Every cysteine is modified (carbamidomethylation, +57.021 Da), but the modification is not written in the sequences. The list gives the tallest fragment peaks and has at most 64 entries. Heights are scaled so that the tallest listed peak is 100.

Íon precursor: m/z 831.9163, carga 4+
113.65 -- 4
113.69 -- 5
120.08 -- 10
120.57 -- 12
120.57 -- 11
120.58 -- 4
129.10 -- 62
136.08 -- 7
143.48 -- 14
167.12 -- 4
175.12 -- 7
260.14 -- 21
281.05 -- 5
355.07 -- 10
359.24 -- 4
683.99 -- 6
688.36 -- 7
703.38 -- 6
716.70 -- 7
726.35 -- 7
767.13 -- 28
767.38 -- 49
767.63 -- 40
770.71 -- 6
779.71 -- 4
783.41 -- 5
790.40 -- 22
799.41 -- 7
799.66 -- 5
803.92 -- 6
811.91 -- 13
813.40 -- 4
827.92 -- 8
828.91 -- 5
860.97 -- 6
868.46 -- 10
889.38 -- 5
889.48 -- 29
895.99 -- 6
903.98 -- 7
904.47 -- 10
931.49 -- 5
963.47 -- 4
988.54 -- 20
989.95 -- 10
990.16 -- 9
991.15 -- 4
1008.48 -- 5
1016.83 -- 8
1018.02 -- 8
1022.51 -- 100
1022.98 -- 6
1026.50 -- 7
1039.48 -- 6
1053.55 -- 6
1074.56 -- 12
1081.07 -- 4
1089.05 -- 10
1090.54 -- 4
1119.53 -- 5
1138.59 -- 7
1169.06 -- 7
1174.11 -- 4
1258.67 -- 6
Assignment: unidentified

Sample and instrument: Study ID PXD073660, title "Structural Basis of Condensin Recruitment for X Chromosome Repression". The sample under study is from Caenorhabditis elegans. Peptides were produced with trypsin as the protease. Spectra from Orbitrap Ascend.